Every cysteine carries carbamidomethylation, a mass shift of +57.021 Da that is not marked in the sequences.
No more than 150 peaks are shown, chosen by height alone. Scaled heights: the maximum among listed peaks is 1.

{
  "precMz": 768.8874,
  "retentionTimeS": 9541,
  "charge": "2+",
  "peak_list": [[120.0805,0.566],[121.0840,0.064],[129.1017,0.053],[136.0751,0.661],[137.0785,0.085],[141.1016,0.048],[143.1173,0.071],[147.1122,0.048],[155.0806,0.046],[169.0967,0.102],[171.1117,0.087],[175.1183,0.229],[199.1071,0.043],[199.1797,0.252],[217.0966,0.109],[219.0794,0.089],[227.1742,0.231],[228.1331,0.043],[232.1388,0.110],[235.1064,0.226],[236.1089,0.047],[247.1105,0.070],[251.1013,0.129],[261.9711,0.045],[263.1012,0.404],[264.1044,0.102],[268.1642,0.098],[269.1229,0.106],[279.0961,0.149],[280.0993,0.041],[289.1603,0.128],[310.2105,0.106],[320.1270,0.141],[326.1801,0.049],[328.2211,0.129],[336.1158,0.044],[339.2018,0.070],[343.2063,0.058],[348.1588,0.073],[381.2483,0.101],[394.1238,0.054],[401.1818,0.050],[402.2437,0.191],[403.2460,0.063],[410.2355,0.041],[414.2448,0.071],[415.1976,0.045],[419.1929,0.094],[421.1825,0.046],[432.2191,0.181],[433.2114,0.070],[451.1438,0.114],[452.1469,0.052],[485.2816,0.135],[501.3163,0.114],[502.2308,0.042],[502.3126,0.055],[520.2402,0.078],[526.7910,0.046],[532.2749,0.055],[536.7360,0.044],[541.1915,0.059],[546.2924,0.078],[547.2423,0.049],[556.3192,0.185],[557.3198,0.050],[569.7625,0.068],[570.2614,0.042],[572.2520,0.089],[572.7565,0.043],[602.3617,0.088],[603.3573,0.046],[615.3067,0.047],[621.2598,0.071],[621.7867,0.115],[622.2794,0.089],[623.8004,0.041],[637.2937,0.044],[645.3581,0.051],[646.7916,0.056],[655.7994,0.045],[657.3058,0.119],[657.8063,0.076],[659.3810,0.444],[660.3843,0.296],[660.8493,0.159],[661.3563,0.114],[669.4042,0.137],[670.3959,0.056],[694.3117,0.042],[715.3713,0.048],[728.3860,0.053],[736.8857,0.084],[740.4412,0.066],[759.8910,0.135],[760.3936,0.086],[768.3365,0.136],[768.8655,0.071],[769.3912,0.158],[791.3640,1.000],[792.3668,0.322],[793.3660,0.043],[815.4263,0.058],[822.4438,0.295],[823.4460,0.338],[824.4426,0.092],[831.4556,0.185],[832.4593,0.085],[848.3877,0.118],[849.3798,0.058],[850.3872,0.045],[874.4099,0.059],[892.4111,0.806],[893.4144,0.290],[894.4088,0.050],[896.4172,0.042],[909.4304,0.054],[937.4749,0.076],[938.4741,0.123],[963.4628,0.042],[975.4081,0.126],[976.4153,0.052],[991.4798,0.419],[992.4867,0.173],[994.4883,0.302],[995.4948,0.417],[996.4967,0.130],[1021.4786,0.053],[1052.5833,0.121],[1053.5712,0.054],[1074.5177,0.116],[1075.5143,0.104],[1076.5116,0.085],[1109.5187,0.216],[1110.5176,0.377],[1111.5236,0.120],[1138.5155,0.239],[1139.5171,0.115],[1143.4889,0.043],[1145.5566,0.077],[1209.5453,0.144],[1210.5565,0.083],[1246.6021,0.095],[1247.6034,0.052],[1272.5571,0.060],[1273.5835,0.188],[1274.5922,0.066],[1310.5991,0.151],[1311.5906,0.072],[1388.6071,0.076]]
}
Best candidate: LLTAM[+15.9949]VTPFDAEGR
P(correct): 0.99
Formula: C67H109N17O22S; Error: -3.3 ppm; Bond coverage: 11 of 13; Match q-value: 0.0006; Measured neutral mass: 1535.760 Da
Ion assignments: 120.08: Imm-F, 121.08: Imm-F 13C, 175.12: y1, 199.18: a2, 227.17: b2, 232.14: y2, 310.21: b3-H2O, 320.13: internal TAM[+15.9949], 328.22: b3, 348.16: internal M[+15.9949]VT, 381.25: b4-H2O, 419.19: internal TAM[+15.9949]V, 432.22: y4, 433.21: internal LTAM[+15.9949], 546.29: b5, 547.24: y5, 569.76: y10^2, 570.26: y10^2 13C, 623.80: y12-CH4SO^2, 645.36: b6, 646.79: y12-H2O^2, 655.80: y12^2, 694.31: y6, 736.89: precursor-CH4SO^2, 791.36: y7, 792.37: y7 13C, 793.37: y7 13C2, 892.41: y8, 893.41: y8 13C, 991.48: y9, 992.49: y9 13C, 1074.52: y10-CH4SO, 1075.51: y10-CH4SO 13C, 1076.51: y10-CH4SO 13C2, 1138.52: y10, 1139.52: y10 13C, 1145.56: y11-CH4SO, 1209.55: y11, 1210.56: y11 13C, 1246.60: y12-CH4SO, 1247.60: y12-CH4SO 13C, 1310.60: y12
Likely interfering peptide: FDYDGDYGTVLNR (2+), giving 263.10: b2, 289.16: y2, 402.24: y3, 541.19: b4, 602.36: y5, 659.38: y6, 822.44: y7, 937.47: y8, 994.49: y9, 1109.52: y10

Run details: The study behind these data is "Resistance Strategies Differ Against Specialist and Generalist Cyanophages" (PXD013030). Sample details: organism: Synechococcus; treatment: cyanophage infection. Digestion enzyme: trypsin. These are HCD spectra acquired on Q Exactive.